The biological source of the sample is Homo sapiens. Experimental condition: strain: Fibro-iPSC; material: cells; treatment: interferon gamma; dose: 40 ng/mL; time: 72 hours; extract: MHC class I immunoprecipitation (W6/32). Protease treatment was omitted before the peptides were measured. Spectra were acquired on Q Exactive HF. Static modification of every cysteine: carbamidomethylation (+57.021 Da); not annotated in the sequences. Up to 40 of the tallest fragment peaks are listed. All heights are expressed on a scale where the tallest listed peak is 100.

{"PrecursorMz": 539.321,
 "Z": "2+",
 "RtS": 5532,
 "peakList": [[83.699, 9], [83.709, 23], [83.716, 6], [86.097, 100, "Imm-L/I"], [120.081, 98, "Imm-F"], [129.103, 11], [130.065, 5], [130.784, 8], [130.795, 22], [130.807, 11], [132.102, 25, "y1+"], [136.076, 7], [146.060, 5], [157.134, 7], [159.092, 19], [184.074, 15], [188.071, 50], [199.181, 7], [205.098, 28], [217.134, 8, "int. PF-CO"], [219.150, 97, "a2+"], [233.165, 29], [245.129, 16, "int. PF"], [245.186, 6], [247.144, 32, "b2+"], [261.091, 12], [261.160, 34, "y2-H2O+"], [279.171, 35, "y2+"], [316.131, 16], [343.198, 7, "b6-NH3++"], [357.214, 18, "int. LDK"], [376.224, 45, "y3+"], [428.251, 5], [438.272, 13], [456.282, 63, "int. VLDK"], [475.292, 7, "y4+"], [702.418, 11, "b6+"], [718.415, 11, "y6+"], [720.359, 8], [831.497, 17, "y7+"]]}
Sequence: FVLDKVPFL (0.99)
Modifications: none
Formula: C55H84N10O12
Monoisotopic mass: 1076.6270 Da
Matched intensity: 66%
From protein: Anillin (ANLN, Q9NQW6)
Residues: 957-965
Taxon: Homo sapiens